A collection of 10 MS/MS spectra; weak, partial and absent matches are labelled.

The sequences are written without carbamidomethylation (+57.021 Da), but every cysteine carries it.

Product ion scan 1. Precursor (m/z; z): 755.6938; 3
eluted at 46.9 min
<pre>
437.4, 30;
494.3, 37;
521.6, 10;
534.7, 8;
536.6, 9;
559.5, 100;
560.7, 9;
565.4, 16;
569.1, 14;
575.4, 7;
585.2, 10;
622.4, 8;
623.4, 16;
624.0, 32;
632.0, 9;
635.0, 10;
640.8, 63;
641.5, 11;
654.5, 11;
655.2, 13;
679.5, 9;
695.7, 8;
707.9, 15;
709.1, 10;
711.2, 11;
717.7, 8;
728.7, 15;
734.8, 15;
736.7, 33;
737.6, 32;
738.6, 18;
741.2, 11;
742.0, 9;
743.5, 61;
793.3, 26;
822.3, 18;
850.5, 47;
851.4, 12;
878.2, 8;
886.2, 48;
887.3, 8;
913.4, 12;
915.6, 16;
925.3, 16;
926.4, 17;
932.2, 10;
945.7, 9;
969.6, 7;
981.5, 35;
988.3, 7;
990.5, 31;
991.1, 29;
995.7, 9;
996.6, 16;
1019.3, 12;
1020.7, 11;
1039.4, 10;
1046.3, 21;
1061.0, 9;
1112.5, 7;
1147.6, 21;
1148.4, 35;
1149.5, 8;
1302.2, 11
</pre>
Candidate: VWPGSETDFQ[Deamidated]PGLGGGGGAGYVR (good)
Chemical formula: C101H145N27O33; Theoretical neutral mass: 2264.0498 Da; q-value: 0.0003
Annotation:
<pre>
437.4, 30 <y3>;
494.3, 37 <y4>;
521.6, 10 <?>;
534.7, 8 <?>;
536.6, 9 <?>;
559.5, 100 <y13(2+)>;
560.7, 9 <?>;
565.4, 16 <y5>;
569.1, 14 <?>;
575.4, 7 <?>;
585.2, 10 <?>;
622.4, 8 <y6>;
623.4, 16 <b11(2+)>;
624.0, 32 <y14(2+)>;
632.0, 9 <?>;
635.0, 10 <?>;
640.8, 63 <?>;
641.5, 11 <?>;
654.5, 11 <?>;
655.2, 13 <?>;
679.5, 9 <y7>;
695.7, 8 <?>;
707.9, 15 <?>;
709.1, 10 <?>;
711.2, 11 <?>;
717.7, 8 <?>;
728.7, 15 <?>;
734.8, 15 <?>;
736.7, 33 <b14(2+) or y8>;
737.6, 32 <?>;
738.6, 18 <?>;
741.2, 11 <?>;
742.0, 9 <?>;
743.5, 61 <?>;
793.3, 26 <y9>;
822.3, 18 <b17(2+)>;
850.5, 47 <y10>;
851.4, 12 <y10+i>;
878.2, 8 <?>;
886.2, 48 <b19(2+)>;
887.3, 8 <?>;
913.4, 12 <y19(2+)>;
915.6, 16 <?>;
925.3, 16 <?>;
926.4, 17 <?>;
932.2, 10 <?>;
945.7, 9 <?>;
969.6, 7 <?>;
981.5, 35 <?>;
988.3, 7 <?>;
990.5, 31 <y21(2+)>;
991.1, 29 <?>;
995.7, 9 <?>;
996.6, 16 <b21(2+)>;
1019.3, 12 <b9>;
1020.7, 11 <y12>;
1039.4, 10 <?>;
1046.3, 21 <b22(2+)>;
1061.0, 9 <?>;
1112.5, 7 <?>;
1147.6, 21 <?>;
1148.4, 35 <b10>;
1149.5, 8 <b10+i>;
1302.2, 11 <?>
</pre>

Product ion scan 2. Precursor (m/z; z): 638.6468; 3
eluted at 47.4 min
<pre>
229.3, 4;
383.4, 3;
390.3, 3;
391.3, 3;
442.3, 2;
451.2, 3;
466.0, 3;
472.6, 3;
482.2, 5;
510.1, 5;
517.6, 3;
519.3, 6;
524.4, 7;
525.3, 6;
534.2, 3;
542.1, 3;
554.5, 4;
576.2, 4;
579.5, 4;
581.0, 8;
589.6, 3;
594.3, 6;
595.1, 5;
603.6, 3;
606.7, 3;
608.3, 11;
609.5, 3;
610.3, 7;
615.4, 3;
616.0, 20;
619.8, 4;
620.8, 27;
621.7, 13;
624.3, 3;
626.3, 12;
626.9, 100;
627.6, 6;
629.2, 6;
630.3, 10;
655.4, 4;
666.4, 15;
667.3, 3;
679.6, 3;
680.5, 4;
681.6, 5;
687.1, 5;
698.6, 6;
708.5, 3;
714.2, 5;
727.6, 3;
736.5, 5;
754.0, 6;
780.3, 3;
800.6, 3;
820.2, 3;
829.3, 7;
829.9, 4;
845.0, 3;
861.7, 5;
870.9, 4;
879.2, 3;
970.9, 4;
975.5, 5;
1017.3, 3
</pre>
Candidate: ENAQVLVE[Methyl]STYFENTR (good)
Chemical formula: C83H128N22O30; Theoretical neutral mass: 1912.9167 Da; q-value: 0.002
Annotation:
<pre>
229.3, 4 <?>;
383.4, 3 <?>;
390.3, 3 <y3>;
391.3, 3 <?>;
442.3, 2 <?>;
451.2, 3 <?>;
466.0, 3 <?>;
472.6, 3 <?>;
482.2, 5 <?>;
510.1, 5 <?>;
517.6, 3 <?>;
519.3, 6 <y4>;
524.4, 7 <?>;
525.3, 6 <?>;
534.2, 3 <?>;
542.1, 3 <b5>;
554.5, 4 <?>;
576.2, 4 <?>;
579.5, 4 <?>;
581.0, 8 <y9(2+)>;
589.6, 3 <?>;
594.3, 6 <?>;
595.1, 5 <?>;
603.6, 3 <?>;
606.7, 3 <?>;
608.3, 11 <?>;
609.5, 3 <?>;
610.3, 7 <?>;
615.4, 3 <?>;
616.0, 20 <b11-H2O(2+)>;
619.8, 4 <?>;
620.8, 27 <?>;
621.7, 13 <?>;
624.3, 3 <?>;
626.3, 12 <?>;
626.9, 100 <?>;
627.6, 6 <?>;
629.2, 6 <?>;
630.3, 10 <y10(2+)>;
655.4, 4 <b6>;
666.4, 15 <y5>;
667.3, 3 <y5+i>;
679.6, 3 <?>;
680.5, 4 <?>;
681.6, 5 <?>;
687.1, 5 <?>;
698.6, 6 <?>;
708.5, 3 <?>;
714.2, 5 <?>;
727.6, 3 <?>;
736.5, 5 <?>;
754.0, 6 <?>;
780.3, 3 <?>;
800.6, 3 <?>;
820.2, 3 <?>;
829.3, 7 <y6>;
829.9, 4 <?>;
845.0, 3 <?>;
861.7, 5 <?>;
870.9, 4 <?>;
879.2, 3 <?>;
970.9, 4 <?>;
975.5, 5 <?>;
1017.3, 3 <y8>
</pre>

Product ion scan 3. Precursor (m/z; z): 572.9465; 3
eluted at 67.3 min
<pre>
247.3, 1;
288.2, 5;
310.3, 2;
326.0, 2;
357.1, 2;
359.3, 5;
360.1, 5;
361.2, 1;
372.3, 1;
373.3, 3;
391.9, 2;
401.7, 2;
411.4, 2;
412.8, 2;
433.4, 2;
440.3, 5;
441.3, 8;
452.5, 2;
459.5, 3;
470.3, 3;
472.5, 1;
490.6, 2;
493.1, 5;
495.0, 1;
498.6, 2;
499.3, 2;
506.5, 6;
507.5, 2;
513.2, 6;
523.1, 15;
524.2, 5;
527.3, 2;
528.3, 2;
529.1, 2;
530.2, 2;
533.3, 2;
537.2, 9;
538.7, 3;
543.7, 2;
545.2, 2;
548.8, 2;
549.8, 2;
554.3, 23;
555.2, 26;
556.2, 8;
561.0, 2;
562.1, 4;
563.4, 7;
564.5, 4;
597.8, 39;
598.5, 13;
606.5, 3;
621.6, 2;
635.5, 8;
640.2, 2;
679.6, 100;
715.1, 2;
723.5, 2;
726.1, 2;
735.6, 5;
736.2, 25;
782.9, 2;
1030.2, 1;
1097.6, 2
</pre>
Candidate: [Formyl]-FALYPGEEFEFALR (good)
Chemical formula: C83H113N17O23; Theoretical neutral mass: 1715.8195 Da; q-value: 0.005
Annotation:
<pre>
247.3, 1 <?>;
288.2, 5 <y2>;
310.3, 2 <?>;
326.0, 2 <?>;
357.1, 2 <?>;
359.3, 5 <y3>;
360.1, 5 <?>;
361.2, 1 <?>;
372.3, 1 <?>;
373.3, 3 <?>;
391.9, 2 <y6(2+)>;
401.7, 2 <?>;
411.4, 2 <?>;
412.8, 2 <?>;
433.4, 2 <?>;
440.3, 5 <?>;
441.3, 8 <?>;
452.5, 2 <?>;
459.5, 3 <b8-H2O(2+)>;
470.3, 3 <?>;
472.5, 1 <?>;
490.6, 2 <?>;
493.1, 5 <?>;
495.0, 1 <?>;
498.6, 2 <?>;
499.3, 2 <?>;
506.5, 6 <y4>;
507.5, 2 <y4+i>;
513.2, 6 <?>;
523.1, 15 <b4>;
524.2, 5 <b4+i>;
527.3, 2 <?>;
528.3, 2 <?>;
529.1, 2 <?>;
530.2, 2 <?>;
533.3, 2 <?>;
537.2, 9 <?>;
538.7, 3 <?>;
543.7, 2 <?>;
545.2, 2 <?>;
548.8, 2 <?>;
549.8, 2 <?>;
554.3, 23 <?>;
555.2, 26 <?>;
556.2, 8 <?>;
561.0, 2 <?>;
562.1, 4 <?>;
563.4, 7 <?>;
564.5, 4 <?>;
597.8, 39 <y10(2+)>;
598.5, 13 <?>;
606.5, 3 <b10(2+)>;
621.6, 2 <?>;
635.5, 8 <y5>;
640.2, 2 <?>;
679.6, 100 <y11(2+)>;
715.1, 2 <?>;
723.5, 2 <?>;
726.1, 2 <?>;
735.6, 5 <?>;
736.2, 25 <y12(2+)>;
782.9, 2 <?>;
1030.2, 1 <?>;
1097.6, 2 <?>
</pre>

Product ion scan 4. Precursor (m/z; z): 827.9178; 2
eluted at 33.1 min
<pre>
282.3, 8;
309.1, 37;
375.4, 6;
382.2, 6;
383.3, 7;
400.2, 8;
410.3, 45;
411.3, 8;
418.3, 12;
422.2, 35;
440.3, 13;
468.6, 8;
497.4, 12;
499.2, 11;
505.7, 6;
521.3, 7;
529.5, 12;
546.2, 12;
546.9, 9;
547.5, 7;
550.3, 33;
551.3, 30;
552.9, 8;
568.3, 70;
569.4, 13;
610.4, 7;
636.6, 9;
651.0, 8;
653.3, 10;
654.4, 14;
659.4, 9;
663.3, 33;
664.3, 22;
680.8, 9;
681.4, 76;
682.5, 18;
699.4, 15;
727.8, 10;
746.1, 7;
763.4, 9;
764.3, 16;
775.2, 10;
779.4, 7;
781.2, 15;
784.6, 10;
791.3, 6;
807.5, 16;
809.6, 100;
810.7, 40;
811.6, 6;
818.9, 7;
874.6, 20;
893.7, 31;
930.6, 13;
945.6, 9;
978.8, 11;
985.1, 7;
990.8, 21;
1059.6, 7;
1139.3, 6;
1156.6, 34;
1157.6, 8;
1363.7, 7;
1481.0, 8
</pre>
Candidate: AAQN[Deamidated]LPNAPGNFNAVR (tentative) or AAQ[Deamidated]NLPNAPGNFNAVR (speculative)
These differ only in where the modification sits.
Annotation, assuming the first:
<pre>
282.3, 8 <?>;
309.1, 37 <?>;
375.4, 6 <?>;
382.2, 6 <?>;
383.3, 7 <?>;
400.2, 8 <?>;
410.3, 45 <?>;
411.3, 8 <?>;
418.3, 12 <?>;
422.2, 35 <?>;
440.3, 13 <?>;
468.6, 8 <?>;
497.4, 12 <?>;
499.2, 11 <b5>;
505.7, 6 <?>;
521.3, 7 <?>;
529.5, 12 <?>;
546.2, 12 <?>;
546.9, 9 <?>;
547.5, 7 <?>;
550.3, 33 <?>;
551.3, 30 <?>;
552.9, 8 <?>;
568.3, 70 <a6>;
569.4, 13 <?>;
610.4, 7 <?>;
636.6, 9 <?>;
651.0, 8 <?>;
653.3, 10 <?>;
654.4, 14 <?>;
659.4, 9 <?>;
663.3, 33 <?>;
664.3, 22 <?>;
680.8, 9 <?>;
681.4, 76 <?>;
682.5, 18 <?>;
699.4, 15 <?>;
727.8, 10 <?>;
746.1, 7 <?>;
763.4, 9 <b8-H2O>;
764.3, 16 <b8-NH3>;
775.2, 10 <?>;
779.4, 7 <?>;
781.2, 15 <b8>;
784.6, 10 <?>;
791.3, 6 <?>;
807.5, 16 <?>;
809.6, 100 <?>;
810.7, 40 <?>;
811.6, 6 <?>;
818.9, 7 <prec-H2O(2+)>;
874.6, 20 <y8>;
893.7, 31 <?>;
930.6, 13 <?>;
945.6, 9 <y9>;
978.8, 11 <?>;
985.1, 7 <?>;
990.8, 21 <?>;
1059.6, 7 <y10>;
1139.3, 6 <?>;
1156.6, 34 <y11>;
1157.6, 8 <y11+i>;
1363.7, 7 <b14-H2O>;
1481.0, 8 <b15>
</pre>

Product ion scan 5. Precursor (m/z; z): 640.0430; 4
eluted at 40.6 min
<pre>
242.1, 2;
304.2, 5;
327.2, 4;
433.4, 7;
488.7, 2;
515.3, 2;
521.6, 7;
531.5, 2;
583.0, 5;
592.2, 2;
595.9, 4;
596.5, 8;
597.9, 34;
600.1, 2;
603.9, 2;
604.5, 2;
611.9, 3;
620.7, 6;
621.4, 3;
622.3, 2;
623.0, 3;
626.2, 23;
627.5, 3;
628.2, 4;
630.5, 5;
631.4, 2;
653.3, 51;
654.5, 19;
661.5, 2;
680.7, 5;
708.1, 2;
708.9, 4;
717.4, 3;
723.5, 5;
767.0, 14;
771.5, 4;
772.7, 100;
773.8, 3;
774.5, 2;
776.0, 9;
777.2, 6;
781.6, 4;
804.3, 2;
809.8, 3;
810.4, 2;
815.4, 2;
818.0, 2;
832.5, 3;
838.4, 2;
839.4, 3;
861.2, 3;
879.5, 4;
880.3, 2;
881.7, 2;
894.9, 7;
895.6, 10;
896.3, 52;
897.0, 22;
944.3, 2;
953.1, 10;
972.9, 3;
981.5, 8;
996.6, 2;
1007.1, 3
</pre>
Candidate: IQFEWAAHNNHNVN[Deamidated]DIGYEER (speculative) or IQFEWAAHN[Deamidated]NHNVNDIGYEER (speculative) or IQFEWAAHNN[Deamidated]HNVNDIGYEER (speculative) or IQFEWAAHNNHN[Deamidated]VNDIGYEER (speculative)
These differ only in where the modification sits.
Annotation, assuming the first:
<pre>
242.1, 2 <?>;
304.2, 5 <y2>;
327.2, 4 <?>;
433.4, 7 <y3>;
488.7, 2 <?>;
515.3, 2 <?>;
521.6, 7 <?>;
531.5, 2 <?>;
583.0, 5 <?>;
592.2, 2 <?>;
595.9, 4 <?>;
596.5, 8 <?>;
597.9, 34 <?>;
600.1, 2 <?>;
603.9, 2 <?>;
604.5, 2 <?>;
611.9, 3 <?>;
620.7, 6 <?>;
621.4, 3 <?>;
622.3, 2 <?>;
623.0, 3 <?>;
626.2, 23 <?>;
627.5, 3 <?>;
628.2, 4 <?>;
630.5, 5 <?>;
631.4, 2 <?>;
653.3, 51 <y5>;
654.5, 19 <y5+i>;
661.5, 2 <?>;
680.7, 5 <?>;
708.1, 2 <?>;
708.9, 4 <?>;
717.4, 3 <?>;
723.5, 5 <?>;
767.0, 14 <y19-H2O(3+)>;
771.5, 4 <?>;
772.7, 100 <y19(3+) or b13-H2O(2+)>;
773.8, 3 <?>;
774.5, 2 <?>;
776.0, 9 <?>;
777.2, 6 <?>;
781.6, 4 <b13(2+)>;
804.3, 2 <?>;
809.8, 3 <?>;
810.4, 2 <?>;
815.4, 2 <?>;
818.0, 2 <?>;
832.5, 3 <?>;
838.4, 2 <?>;
839.4, 3 <?>;
861.2, 3 <?>;
879.5, 4 <?>;
880.3, 2 <?>;
881.7, 2 <?>;
894.9, 7 <?>;
895.6, 10 <?>;
896.3, 52 <b15(2+)>;
897.0, 22 <?>;
944.3, 2 <?>;
953.1, 10 <b16(2+)>;
972.9, 3 <?>;
981.5, 8 <b17(2+)>;
996.6, 2 <y8>;
1007.1, 3 <?>
</pre>

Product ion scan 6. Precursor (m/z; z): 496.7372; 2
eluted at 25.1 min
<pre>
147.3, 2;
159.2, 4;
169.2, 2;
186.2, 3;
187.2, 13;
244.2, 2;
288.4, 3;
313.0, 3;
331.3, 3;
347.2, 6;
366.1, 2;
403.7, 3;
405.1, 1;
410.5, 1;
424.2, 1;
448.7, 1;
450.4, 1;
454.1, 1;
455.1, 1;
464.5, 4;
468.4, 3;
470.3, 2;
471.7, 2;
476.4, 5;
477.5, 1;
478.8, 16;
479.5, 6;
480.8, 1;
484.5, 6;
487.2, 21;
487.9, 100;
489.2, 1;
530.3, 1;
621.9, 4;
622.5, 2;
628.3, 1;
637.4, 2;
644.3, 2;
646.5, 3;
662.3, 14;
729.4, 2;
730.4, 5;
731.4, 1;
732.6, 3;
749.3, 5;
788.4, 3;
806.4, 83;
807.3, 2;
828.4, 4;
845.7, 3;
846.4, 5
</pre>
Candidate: GQ[Deamidated]GSWESIK (firm)
Chemical formula: C43H65N11O16; Theoretical neutral mass: 991.4611 Da; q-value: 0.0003
Annotation:
<pre>
147.3, 2 <?>;
159.2, 4 <?>;
169.2, 2 <?>;
186.2, 3 <?>;
187.2, 13 <b2>;
244.2, 2 <?>;
288.4, 3 <?>;
313.0, 3 <b4-H2O>;
331.3, 3 <b4>;
347.2, 6 <y3>;
366.1, 2 <?>;
403.7, 3 <y7(2+)>;
405.1, 1 <?>;
410.5, 1 <?>;
424.2, 1 <?>;
448.7, 1 <?>;
450.4, 1 <?>;
454.1, 1 <?>;
455.1, 1 <?>;
464.5, 4 <?>;
468.4, 3 <y8(2+)>;
470.3, 2 <?>;
471.7, 2 <?>;
476.4, 5 <y4>;
477.5, 1 <y4+i>;
478.8, 16 <?>;
479.5, 6 <?>;
480.8, 1 <?>;
484.5, 6 <?>;
487.2, 21 <?>;
487.9, 100 <prec-H2O(2+)>;
489.2, 1 <?>;
530.3, 1 <?>;
621.9, 4 <?>;
622.5, 2 <?>;
628.3, 1 <?>;
637.4, 2 <?>;
644.3, 2 <?>;
646.5, 3 <?>;
662.3, 14 <y5>;
729.4, 2 <?>;
730.4, 5 <?>;
731.4, 1 <?>;
732.6, 3 <?>;
749.3, 5 <y6>;
788.4, 3 <y7-H2O>;
806.4, 83 <y7>;
807.3, 2 <y7+i>;
828.4, 4 <b8-H2O>;
845.7, 3 <?>;
846.4, 5 <b8>
</pre>

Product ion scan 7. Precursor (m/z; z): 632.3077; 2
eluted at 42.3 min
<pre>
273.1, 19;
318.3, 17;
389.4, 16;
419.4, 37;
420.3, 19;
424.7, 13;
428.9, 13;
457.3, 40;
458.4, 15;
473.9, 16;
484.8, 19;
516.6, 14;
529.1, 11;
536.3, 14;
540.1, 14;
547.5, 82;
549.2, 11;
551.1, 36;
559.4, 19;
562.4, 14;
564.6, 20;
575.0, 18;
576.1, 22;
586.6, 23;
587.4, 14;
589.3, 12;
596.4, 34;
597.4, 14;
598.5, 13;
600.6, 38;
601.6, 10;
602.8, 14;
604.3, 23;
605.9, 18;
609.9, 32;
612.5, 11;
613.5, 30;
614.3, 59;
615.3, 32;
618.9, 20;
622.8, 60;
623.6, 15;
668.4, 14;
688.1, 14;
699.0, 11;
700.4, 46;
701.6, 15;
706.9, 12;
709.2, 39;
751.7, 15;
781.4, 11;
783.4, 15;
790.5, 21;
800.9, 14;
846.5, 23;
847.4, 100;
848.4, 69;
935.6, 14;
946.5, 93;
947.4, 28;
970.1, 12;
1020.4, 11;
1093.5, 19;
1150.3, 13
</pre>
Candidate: LGFVM[Oxidation]NQ[Deamidated]YFK (fair) or LGFVM[Oxidation]N[Deamidated]QYFK (speculative)
These differ only in where the modification sits.
Annotation, assuming the first:
<pre>
273.1, 19 <?>;
318.3, 17 <b3>;
389.4, 16 <?>;
419.4, 37 <?>;
420.3, 19 <?>;
424.7, 13 <?>;
428.9, 13 <?>;
457.3, 40 <y3>;
458.4, 15 <y3+i>;
473.9, 16 <y7(2+)>;
484.8, 19 <?>;
516.6, 14 <?>;
529.1, 11 <?>;
536.3, 14 <a5>;
540.1, 14 <?>;
547.5, 82 <y8(2+)>;
549.2, 11 <?>;
551.1, 36 <?>;
559.4, 19 <?>;
562.4, 14 <?>;
564.6, 20 <?>;
575.0, 18 <?>;
576.1, 22 <y9(2+)>;
586.6, 23 <?>;
587.4, 14 <?>;
589.3, 12 <?>;
596.4, 34 <?>;
597.4, 14 <?>;
598.5, 13 <?>;
600.6, 38 <?>;
601.6, 10 <?>;
602.8, 14 <?>;
604.3, 23 <?>;
605.9, 18 <?>;
609.9, 32 <?>;
612.5, 11 <?>;
613.5, 30 <?>;
614.3, 59 <?>;
615.3, 32 <?>;
618.9, 20 <?>;
622.8, 60 <?>;
623.6, 15 <?>;
668.4, 14 <?>;
688.1, 14 <?>;
699.0, 11 <?>;
700.4, 46 <y5>;
701.6, 15 <?>;
706.9, 12 <?>;
709.2, 39 <?>;
751.7, 15 <?>;
781.4, 11 <?>;
783.4, 15 <?>;
790.5, 21 <?>;
800.9, 14 <?>;
846.5, 23 <?>;
847.4, 100 <y6>;
848.4, 69 <y6+i>;
935.6, 14 <?>;
946.5, 93 <y7>;
947.4, 28 <y7+i>;
970.1, 12 <?>;
1020.4, 11 <?>;
1093.5, 19 <y8>;
1150.3, 13 <?>
</pre>

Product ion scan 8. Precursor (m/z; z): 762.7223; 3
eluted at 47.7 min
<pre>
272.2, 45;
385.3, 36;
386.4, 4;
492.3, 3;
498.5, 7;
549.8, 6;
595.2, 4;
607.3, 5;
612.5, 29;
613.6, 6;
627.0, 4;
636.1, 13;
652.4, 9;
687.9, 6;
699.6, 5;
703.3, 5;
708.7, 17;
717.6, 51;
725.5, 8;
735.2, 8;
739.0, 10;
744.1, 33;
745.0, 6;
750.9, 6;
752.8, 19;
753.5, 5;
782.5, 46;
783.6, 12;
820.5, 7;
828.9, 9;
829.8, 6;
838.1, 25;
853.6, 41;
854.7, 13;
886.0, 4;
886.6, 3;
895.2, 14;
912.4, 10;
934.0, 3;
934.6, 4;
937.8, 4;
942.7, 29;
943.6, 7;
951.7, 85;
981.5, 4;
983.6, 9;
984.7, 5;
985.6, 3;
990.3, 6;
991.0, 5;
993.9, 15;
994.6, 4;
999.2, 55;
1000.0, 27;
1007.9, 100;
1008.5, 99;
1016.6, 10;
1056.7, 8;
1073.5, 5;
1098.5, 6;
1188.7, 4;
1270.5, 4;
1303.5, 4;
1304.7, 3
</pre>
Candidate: YHPLTSNVADN[Deamidated]GYAGLNIIPR (firm)
Chemical formula: C102H156N28O32; Theoretical neutral mass: 2285.1440 Da; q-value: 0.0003
Annotation:
<pre>
272.2, 45 <y2>;
385.3, 36 <y3>;
386.4, 4 <y3+i>;
492.3, 3 <b9(2+)>;
498.5, 7 <y4>;
549.8, 6 <b10(2+)>;
595.2, 4 <?>;
607.3, 5 <b11(2+)>;
612.5, 29 <y5>;
613.6, 6 <y5+i>;
627.0, 4 <?>;
636.1, 13 <b12(2+)>;
652.4, 9 <y12(2+)>;
687.9, 6 <y13(2+)>;
699.6, 5 <?>;
703.3, 5 <?>;
708.7, 17 <y20(3+) or b13-H2O(2+)>;
717.6, 51 <b13(2+)>;
725.5, 8 <y6>;
735.2, 8 <?>;
739.0, 10 <?>;
744.1, 33 <b14-H2O(2+)>;
745.0, 6 <?>;
750.9, 6 <?>;
752.8, 19 <b14(2+)>;
753.5, 5 <?>;
782.5, 46 <y7>;
783.6, 12 <y7+i>;
820.5, 7 <?>;
828.9, 9 <b16-H2O(2+) or y16-H2O(2+)>;
829.8, 6 <?>;
838.1, 25 <y16(2+) or b16(2+)>;
853.6, 41 <y8>;
854.7, 13 <y8+i>;
886.0, 4 <?>;
886.6, 3 <?>;
895.2, 14 <b17(2+)>;
912.4, 10 <b8>;
934.0, 3 <?>;
934.6, 4 <?>;
937.8, 4 <?>;
942.7, 29 <b18-H2O(2+)>;
943.6, 7 <?>;
951.7, 85 <b18(2+)>;
981.5, 4 <?>;
983.6, 9 <b9>;
984.7, 5 <b9+i>;
985.6, 3 <?>;
990.3, 6 <?>;
991.0, 5 <?>;
993.9, 15 <y19(2+)>;
994.6, 4 <?>;
999.2, 55 <b19-H2O(2+)>;
1000.0, 27 <?>;
1007.9, 100 <b19(2+)>;
1008.5, 99 <?>;
1016.6, 10 <y9>;
1056.7, 8 <?>;
1073.5, 5 <y10>;
1098.5, 6 <b10>;
1188.7, 4 <y11>;
1270.5, 4 <b12>;
1303.5, 4 <y12>;
1304.7, 3 <y12+i>
</pre>

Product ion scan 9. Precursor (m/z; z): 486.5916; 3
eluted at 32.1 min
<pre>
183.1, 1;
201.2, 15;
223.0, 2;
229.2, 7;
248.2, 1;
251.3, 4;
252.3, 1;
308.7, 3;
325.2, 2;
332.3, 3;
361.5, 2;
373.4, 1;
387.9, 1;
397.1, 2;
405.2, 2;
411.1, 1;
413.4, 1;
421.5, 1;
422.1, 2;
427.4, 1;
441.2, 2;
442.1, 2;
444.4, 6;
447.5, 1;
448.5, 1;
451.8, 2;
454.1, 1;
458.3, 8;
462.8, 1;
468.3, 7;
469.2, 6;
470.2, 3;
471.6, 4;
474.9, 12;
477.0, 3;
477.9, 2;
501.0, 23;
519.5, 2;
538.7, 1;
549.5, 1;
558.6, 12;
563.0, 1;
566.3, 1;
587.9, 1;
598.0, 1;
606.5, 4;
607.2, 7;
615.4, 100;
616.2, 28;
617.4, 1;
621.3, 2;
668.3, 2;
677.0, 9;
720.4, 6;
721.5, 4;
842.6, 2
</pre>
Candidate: N[Deamidated]LNDIRDPGTLTK (firm)
Chemical formula: C61H104N18O23; Theoretical neutral mass: 1456.7522 Da; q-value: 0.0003
Annotation:
<pre>
183.1, 1 <?>;
201.2, 15 <a2>;
223.0, 2 <?>;
229.2, 7 <b2>;
248.2, 1 <?>;
251.3, 4 <?>;
252.3, 1 <?>;
308.7, 3 <y6(2+)>;
325.2, 2 <?>;
332.3, 3 <?>;
361.5, 2 <y3>;
373.4, 1 <?>;
387.9, 1 <?>;
397.1, 2 <?>;
405.2, 2 <?>;
411.1, 1 <?>;
413.4, 1 <?>;
421.5, 1 <?>;
422.1, 2 <?>;
427.4, 1 <?>;
441.2, 2 <b4-NH3>;
442.1, 2 <?>;
444.4, 6 <?>;
447.5, 1 <?>;
448.5, 1 <?>;
451.8, 2 <?>;
454.1, 1 <?>;
458.3, 8 <b4>;
462.8, 1 <?>;
468.3, 7 <?>;
469.2, 6 <?>;
470.2, 3 <?>;
471.6, 4 <?>;
474.9, 12 <?>;
477.0, 3 <?>;
477.9, 2 <?>;
501.0, 23 <y9(2+)>;
519.5, 2 <?>;
538.7, 1 <?>;
549.5, 1 <?>;
558.6, 12 <y10(2+)>;
563.0, 1 <?>;
566.3, 1 <?>;
587.9, 1 <?>;
598.0, 1 <?>;
606.5, 4 <?>;
607.2, 7 <?>;
615.4, 100 <y11(2+)>;
616.2, 28 <?>;
617.4, 1 <?>;
621.3, 2 <?>;
668.3, 2 <?>;
677.0, 9 <?>;
720.4, 6 <?>;
721.5, 4 <?>;
842.6, 2 <?>
</pre>

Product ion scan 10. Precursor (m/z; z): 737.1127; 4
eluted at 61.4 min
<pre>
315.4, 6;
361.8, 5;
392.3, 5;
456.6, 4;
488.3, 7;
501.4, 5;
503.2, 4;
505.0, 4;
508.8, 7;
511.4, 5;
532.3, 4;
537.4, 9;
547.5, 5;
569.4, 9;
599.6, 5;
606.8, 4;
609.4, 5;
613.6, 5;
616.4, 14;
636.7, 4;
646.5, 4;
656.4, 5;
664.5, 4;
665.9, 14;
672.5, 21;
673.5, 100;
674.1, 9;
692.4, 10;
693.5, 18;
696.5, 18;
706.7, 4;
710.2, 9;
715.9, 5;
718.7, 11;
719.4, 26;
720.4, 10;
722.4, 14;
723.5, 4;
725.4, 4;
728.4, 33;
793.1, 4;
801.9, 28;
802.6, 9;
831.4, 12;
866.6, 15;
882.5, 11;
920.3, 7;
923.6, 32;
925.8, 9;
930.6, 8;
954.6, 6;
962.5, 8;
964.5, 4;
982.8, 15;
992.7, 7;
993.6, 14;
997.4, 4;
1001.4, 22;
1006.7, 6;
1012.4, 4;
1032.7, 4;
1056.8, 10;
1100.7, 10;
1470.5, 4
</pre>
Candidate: AVIDAVDFLGVNEFPYYEN[Deamidated]DKGNNIK (speculative) or AVIDAVDFLGVNEFPYYENDKGNN[Deamidated]IK (speculative) or AVIDAVDFLGVNEFPYYENDKGN[Deamidated]NIK (speculative)
These differ only in where the modification sits.
Annotation, assuming the first:
<pre>
315.4, 6 <?>;
361.8, 5 <?>;
392.3, 5 <?>;
456.6, 4 <?>;
488.3, 7 <y4>;
501.4, 5 <?>;
503.2, 4 <?>;
505.0, 4 <?>;
508.8, 7 <?>;
511.4, 5 <?>;
532.3, 4 <?>;
537.4, 9 <?>;
547.5, 5 <?>;
569.4, 9 <b6>;
599.6, 5 <?>;
606.8, 4 <?>;
609.4, 5 <?>;
613.6, 5 <?>;
616.4, 14 <?>;
636.7, 4 <?>;
646.5, 4 <?>;
656.4, 5 <?>;
664.5, 4 <?>;
665.9, 14 <?>;
672.5, 21 <b13(2+)>;
673.5, 100 <y6>;
674.1, 9 <?>;
692.4, 10 <?>;
693.5, 18 <?>;
696.5, 18 <?>;
706.7, 4 <?>;
710.2, 9 <?>;
715.9, 5 <?>;
718.7, 11 <?>;
719.4, 26 <?>;
720.4, 10 <?>;
722.4, 14 <?>;
723.5, 4 <?>;
725.4, 4 <?>;
728.4, 33 <y12(2+)>;
793.1, 4 <?>;
801.9, 28 <y13(2+)>;
802.6, 9 <?>;
831.4, 12 <b8>;
866.6, 15 <y14(2+)>;
882.5, 11 <?>;
920.3, 7 <?>;
923.6, 32 <y15(2+)>;
925.8, 9 <y24(3+)>;
930.6, 8 <?>;
954.6, 6 <?>;
962.5, 8 <?>;
964.5, 4 <?>;
982.8, 15 <?>;
992.7, 7 <?>;
993.6, 14 <?>;
997.4, 4 <?>;
1001.4, 22 <y17(2+)>;
1006.7, 6 <?>;
1012.4, 4 <?>;
1032.7, 4 <?>;
1056.8, 10 <?>;
1100.7, 10 <b11>;
1470.5, 4 <?>
</pre>

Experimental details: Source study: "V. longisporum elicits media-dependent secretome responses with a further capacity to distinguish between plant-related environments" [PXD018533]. Organism of origin: Verticillium longisporum. Conditions of this sample: strain: Vl43; material: culture supernatant (exoproteome); medium: simulated xylem medium; time: 4 days in test medium after 4 days pre-culture. Proteins were cut into peptides with trypsin. Instrument: LTQ Orbitrap Velos, CID. Fragments were measured at unit resolution, so match them within 0.5 m/z.